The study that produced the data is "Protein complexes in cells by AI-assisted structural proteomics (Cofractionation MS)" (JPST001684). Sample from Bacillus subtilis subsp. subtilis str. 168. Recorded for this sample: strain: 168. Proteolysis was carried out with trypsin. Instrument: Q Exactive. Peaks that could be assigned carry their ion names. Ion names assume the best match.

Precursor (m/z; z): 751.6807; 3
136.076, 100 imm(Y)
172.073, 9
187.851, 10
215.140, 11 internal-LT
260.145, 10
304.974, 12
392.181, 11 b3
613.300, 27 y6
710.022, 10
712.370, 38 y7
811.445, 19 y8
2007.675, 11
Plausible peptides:
* IDYLTADEEDNYVVAQAN[-17.0265]AR (long shot, 35%)
Observed mass: 2252.020 Da